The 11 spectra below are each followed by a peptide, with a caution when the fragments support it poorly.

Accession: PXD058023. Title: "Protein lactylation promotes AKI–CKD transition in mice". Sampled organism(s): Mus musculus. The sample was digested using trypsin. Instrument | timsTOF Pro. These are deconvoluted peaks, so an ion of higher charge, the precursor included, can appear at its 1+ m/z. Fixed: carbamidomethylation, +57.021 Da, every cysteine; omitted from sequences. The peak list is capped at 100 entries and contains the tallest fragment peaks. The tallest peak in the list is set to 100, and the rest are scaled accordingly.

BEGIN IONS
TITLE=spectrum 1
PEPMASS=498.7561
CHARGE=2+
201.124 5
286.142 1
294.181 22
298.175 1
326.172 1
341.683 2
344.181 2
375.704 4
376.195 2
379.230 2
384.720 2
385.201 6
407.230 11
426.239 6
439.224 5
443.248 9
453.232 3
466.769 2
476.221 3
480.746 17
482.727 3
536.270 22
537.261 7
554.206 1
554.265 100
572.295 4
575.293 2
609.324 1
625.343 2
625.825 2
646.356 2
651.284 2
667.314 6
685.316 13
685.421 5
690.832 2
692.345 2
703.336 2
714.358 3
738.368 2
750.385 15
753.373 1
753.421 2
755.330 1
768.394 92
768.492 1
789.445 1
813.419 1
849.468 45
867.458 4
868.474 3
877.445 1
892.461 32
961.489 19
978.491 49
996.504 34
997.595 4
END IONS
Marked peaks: y2 (294.181), y4 (554.265), y5 (768.394), y6 (867.458), b3 (443.248), b4 (572.295), b5 (703.336), y5-H2O (750.385), y5-NH3++ (376.195), y6-H2O (849.468), b5-H2O (685.316), a2 (201.124), prec (996.504), int(K[hydroxyisobutyryl]E-H2O) (326.172), int(K[hydroxyisobutyryl]E) (344.181)
First choice: EVK[hydroxyisobutyryl]EMFK, probability 0.90
Modifications: hydroxyisobutyrylation on K3
Elemental formula: C45H73N9O14S
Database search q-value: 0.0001
From protein: Disabled homolog 2 (Dab2, P98078)
Position in protein: 648-654

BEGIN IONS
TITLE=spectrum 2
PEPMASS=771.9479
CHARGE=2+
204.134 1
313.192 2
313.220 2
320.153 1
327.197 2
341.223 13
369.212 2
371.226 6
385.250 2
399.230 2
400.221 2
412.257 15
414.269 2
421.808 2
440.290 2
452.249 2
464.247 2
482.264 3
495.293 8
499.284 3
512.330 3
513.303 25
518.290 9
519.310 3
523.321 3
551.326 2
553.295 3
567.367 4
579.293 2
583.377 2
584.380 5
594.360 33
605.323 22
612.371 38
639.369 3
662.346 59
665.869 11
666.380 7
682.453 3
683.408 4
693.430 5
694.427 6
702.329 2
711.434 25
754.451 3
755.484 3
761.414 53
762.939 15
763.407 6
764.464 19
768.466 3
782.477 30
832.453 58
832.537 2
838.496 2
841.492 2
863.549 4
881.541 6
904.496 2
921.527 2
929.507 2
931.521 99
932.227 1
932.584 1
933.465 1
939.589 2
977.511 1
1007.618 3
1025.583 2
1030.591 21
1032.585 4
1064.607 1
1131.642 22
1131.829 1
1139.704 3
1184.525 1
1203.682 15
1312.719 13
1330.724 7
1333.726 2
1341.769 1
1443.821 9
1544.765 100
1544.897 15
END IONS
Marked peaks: y2 (204.134), y5 (518.290), y6 (605.323), y7 (662.346), y8 (761.414), y9 (832.453), y10 (931.521), y11 (1030.591), y12 (1131.642), y14 (1330.724), y14++ (665.869), y15 (1443.821), b3 (341.223), b4 (412.257), b5 (513.303), b6 (612.371), b7 (711.434), b8 (782.477), b9 (881.541), b11 (1025.583), y14-H2O (1312.719), b5-H2O (495.293), b6-H2O (594.360), b7-H2O (693.430), b8-H2O (764.464), b9-H2O (863.549), b10-NH3 (921.527), b12-H2O (1064.607), a3 (313.220), a6 (584.380), prec-H2O++ (762.939), int(ATVV) (371.226), int(QATV) (400.221)
First choice: VLQATVVAVGSGGK[Lactyl]GK, probability 0.75

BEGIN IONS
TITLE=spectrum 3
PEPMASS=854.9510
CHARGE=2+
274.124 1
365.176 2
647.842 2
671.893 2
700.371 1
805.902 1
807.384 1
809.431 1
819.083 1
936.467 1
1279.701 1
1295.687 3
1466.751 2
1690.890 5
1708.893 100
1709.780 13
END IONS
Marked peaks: y10++ (647.842), y12 (1466.751), b8 (936.467), prec (1708.893)
First choice: EIATPTHWSKLDPK[hydroxyisobutyryl], probability 0.35; alternatively EIATPTHWSK[hydroxyisobutyryl]LDPK, probability 0.05
The doubt is over which residue is modified.

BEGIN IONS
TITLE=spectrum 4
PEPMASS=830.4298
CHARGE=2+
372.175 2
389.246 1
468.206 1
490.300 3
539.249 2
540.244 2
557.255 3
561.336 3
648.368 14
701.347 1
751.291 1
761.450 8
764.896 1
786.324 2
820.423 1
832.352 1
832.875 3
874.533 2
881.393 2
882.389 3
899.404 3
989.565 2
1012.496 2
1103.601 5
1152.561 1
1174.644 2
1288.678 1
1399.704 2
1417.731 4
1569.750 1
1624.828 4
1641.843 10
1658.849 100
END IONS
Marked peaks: y2 (389.246), y3 (490.300), y4 (561.336), y5 (648.368), y6 (761.450), y7 (874.533), y8 (989.565), y9 (1103.601), y10 (1174.644), y11 (1288.678), y12 (1417.731), b3 (372.175), b5 (557.255), b7 (786.324), b8 (899.404), b9 (1012.496), y12-H2O (1399.704), b4-H2O (468.206), b5-H2O (539.249), b8-H2O (881.393), b8-NH3 (882.389), b11-H2O (1152.561)
First choice: ELENANDLLSATK[hydroxyisobutyryl]R, probability 0.90
Modifications: hydroxyisobutyrylation on K13
Elemental formula: C69H118N20O27
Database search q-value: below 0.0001
From protein: Nucleoprotein TPR (Tpr, F6ZDS4)
Position in protein: 426-439

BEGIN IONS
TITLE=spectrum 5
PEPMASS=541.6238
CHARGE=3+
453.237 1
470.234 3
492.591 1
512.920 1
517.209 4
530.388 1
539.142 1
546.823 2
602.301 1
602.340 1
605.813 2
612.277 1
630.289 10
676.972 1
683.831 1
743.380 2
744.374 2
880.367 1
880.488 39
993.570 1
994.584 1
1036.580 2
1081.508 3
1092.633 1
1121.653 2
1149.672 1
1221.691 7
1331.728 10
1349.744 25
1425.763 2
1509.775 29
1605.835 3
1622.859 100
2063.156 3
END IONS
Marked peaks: y4 (470.234), y7 (880.488), y8 (993.570), y9 (1092.633), y9++ (546.823), y10 (1221.691), y11 (1349.744), y12 (1509.775), b5 (630.289), b6 (743.380), y10-H2O++ (602.340), y11-H2O (1331.728), b5-H2O (612.277), prec (1622.859), int(CQEV) (517.209)
First choice: ICQEVLPK[Lactyl]IHEGK, probability 0.90
Modifications: lactylation on K8
Elemental formula: C71H119N19O22S
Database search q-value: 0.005
From protein: Protein NipSnap homolog 2 (Nipsnap2, O55126)
Position in protein: 87-99

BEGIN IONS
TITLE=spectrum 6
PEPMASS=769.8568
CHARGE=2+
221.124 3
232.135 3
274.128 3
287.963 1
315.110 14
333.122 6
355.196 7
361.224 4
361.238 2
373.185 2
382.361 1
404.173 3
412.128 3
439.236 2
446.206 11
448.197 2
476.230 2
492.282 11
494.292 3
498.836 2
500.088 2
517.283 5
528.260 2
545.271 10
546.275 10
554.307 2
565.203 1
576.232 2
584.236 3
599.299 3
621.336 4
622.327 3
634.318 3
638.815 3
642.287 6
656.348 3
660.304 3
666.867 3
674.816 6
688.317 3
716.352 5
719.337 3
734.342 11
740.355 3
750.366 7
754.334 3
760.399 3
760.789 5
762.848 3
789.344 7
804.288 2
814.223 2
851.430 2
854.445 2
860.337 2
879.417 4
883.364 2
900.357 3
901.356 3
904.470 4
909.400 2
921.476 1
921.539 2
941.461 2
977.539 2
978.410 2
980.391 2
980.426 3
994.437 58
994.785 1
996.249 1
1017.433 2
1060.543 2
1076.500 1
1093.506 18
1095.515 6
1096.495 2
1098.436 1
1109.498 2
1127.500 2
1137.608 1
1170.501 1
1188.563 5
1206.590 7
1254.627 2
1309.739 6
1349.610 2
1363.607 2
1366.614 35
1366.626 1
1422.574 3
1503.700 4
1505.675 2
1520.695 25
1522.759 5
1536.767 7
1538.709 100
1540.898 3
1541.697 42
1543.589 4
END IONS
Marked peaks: y2 (361.238), y3 (492.282), y4 (621.336), y5 (750.366), y6 (879.417), y7 (994.437), y8 (1093.506), y9 (1206.590), y10 (1366.626), y11++ (734.342), b3 (333.122), b4 (446.206), b5 (545.271), b6 (660.304), b7 (789.344), y8-NH3 (1076.500), y9-H2O (1188.563), y10-NH3 (1349.610), y10-H2O++ (674.816), b3-H2O (315.110), b6-H2O (642.287), a5 (517.283), prec (1538.709)
First choice: ATCLVDEEEMK[hydroxyisobutyryl]K, probability 0.85
Modifications: hydroxyisobutyrylation on K11
Elemental formula: C63H107N15O25S2
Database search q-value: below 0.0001
From protein: Inter-alpha-trypsin inhibitor heavy chain H1 (Itih1, Q61702)
Position in protein: 535-546

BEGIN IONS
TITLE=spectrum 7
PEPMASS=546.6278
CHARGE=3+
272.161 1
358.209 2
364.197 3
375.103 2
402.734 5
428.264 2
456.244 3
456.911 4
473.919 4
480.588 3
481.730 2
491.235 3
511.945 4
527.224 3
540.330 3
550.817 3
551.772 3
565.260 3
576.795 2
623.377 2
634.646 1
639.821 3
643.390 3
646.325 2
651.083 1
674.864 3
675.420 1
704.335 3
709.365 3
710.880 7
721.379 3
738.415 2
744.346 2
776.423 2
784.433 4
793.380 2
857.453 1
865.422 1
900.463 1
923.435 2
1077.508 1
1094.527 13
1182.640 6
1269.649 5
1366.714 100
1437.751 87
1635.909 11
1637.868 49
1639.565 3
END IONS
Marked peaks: y4 (623.377), y5 (738.415), y9 (1182.640), y10 (1269.649), y11 (1366.714), y12 (1437.751), b3 (272.161), b5 (456.244), b9 (900.463), y5-NH3 (721.379), y6-H2O (857.453), y11-H2O++ (674.864), prec (1637.868)
First choice: SLAPSIHGHDYVK[hydroxyisobutyryl]K, probability 0.35

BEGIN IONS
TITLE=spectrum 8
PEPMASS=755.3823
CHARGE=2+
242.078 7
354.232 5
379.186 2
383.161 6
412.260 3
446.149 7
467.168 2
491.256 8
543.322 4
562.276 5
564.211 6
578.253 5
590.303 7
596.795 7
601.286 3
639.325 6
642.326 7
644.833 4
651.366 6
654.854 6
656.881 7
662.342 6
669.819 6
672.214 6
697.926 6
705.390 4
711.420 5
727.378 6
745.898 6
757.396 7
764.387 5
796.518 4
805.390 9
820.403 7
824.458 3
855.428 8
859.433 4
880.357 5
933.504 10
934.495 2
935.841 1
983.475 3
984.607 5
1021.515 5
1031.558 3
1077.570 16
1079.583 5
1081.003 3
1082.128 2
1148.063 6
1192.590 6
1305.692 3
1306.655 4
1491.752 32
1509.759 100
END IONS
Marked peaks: y4 (491.256), y5 (705.390), y6 (820.403), y7 (933.504), y9 (1077.570), y10 (1192.590), y10++ (596.795), y11-NH3++ (644.833), prec (1509.759)
First choice: GFLDGSLDK[hydroxyisobutyryl]NTTR, probability 0.90
Modifications: hydroxyisobutyrylation on K9
Elemental formula: C64H104N18O24
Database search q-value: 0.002
From protein: Cytochrome P450 20A1 (Cyp20a1, Q8BKE6)
Position in protein: 208-220

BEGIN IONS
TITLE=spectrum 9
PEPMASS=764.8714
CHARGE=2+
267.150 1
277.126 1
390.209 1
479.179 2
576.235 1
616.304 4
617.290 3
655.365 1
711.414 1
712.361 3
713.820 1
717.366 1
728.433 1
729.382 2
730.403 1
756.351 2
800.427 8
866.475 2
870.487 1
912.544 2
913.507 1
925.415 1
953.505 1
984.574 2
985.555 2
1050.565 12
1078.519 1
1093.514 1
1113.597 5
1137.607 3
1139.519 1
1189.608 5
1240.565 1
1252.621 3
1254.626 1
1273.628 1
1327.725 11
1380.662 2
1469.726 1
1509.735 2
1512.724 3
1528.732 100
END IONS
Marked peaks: y3 (390.209), y6 (866.475), y7 (953.505), y8 (1050.565), y9 (1137.607), y10 (1252.621), b4 (479.179), b5 (576.235), b9 (1139.519), prec-NH3++ (756.351), prec (1528.732)
First choice: FEDSPSYVK[hydroxyisobutyryl]WGK, probability 0.35

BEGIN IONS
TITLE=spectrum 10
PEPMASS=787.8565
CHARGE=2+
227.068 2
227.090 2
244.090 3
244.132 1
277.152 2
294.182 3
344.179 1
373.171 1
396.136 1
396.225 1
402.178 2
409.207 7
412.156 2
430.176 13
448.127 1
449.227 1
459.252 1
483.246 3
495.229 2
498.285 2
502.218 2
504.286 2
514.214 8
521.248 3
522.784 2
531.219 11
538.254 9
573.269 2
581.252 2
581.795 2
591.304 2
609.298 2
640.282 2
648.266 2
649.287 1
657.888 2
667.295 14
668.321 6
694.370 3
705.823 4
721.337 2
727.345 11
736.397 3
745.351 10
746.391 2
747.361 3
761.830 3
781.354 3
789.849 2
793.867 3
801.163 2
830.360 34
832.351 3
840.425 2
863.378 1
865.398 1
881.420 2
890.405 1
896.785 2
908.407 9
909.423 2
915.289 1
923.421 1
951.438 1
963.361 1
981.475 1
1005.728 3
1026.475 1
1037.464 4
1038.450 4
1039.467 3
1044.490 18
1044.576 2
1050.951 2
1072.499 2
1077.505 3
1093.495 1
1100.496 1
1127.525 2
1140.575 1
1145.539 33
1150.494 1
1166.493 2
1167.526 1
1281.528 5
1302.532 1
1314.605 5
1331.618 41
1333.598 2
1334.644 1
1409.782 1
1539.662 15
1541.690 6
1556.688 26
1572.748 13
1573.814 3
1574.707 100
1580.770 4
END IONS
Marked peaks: none
First choice: unknown

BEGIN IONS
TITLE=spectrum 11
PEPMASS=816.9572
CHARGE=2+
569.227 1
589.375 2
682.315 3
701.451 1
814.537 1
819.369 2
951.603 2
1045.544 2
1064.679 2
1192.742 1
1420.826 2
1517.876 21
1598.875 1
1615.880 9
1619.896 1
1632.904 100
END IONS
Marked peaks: y5 (701.451), y6 (814.537), y7 (951.603), y8 (1064.679), y9 (1192.742), y11 (1420.826), y12 (1517.876), b5 (569.227), b6 (682.315), b7 (819.369), b9 (1045.544), prec (1632.904)
First choice: DPNNQLHIIK[hydroxyisobutyryl]NLK, probability 0.85
Modifications: hydroxyisobutyrylation on K10
Elemental formula: C72H121N21O22
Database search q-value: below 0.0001
From protein: Trafficking protein particle complex 8 (Trappc8, A0A286YCX6)
Position in protein: 57-69